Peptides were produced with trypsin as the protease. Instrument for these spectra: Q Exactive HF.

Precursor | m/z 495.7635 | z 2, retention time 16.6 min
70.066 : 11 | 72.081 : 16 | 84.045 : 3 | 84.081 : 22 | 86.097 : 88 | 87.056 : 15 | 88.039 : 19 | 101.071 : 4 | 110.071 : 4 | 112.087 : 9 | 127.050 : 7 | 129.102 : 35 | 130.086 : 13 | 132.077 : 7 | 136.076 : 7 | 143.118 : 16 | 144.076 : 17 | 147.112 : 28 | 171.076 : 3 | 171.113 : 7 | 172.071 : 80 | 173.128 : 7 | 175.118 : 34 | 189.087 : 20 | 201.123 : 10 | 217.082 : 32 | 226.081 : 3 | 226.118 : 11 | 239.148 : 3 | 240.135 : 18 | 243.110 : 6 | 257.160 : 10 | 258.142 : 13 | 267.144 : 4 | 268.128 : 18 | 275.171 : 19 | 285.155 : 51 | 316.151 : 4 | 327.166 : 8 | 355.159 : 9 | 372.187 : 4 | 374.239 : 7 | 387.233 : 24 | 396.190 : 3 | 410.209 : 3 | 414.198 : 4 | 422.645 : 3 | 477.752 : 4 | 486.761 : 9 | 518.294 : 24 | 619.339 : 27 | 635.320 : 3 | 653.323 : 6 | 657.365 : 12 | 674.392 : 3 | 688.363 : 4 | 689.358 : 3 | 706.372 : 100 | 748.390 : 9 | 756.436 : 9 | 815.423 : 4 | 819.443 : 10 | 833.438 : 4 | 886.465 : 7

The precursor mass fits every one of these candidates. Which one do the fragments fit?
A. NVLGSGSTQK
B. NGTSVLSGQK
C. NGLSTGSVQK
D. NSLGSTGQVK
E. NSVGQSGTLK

The answer is C. The b and y ions that match come to 2 for A, 4 for B, 9 for C, 4 for D and 1 for E.

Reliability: almost certain
Peak assignments: immonium V (72.08), immonium Q-NH3 (84.05), immonium K-NH3 (84.08), immonium L/I (86.10), a1 (87.06), immonium Q (101.07), y1-H2O (129.10), y1-NH3 (130.09), int(GL-CO) (143.12), a2 (144.08), y1 (147.11), int(ST-H2O) (171.08), int(GL) (171.11), b2 (172.07), int(LS-CO) (173.13), int(ST) (189.09), int(LS) (201.12), a3 (257.16), y2-NH3 (258.14), b3-H2O (267.14), b3-NH3 (268.13), y2 (275.17), b3 (285.16), b4-NH3 (355.16), b4 (372.19), y3 (374.24), p-H2O^2 (486.76), y5 (518.29), y6 (619.34), y7-H2O (688.36), y7 (706.37)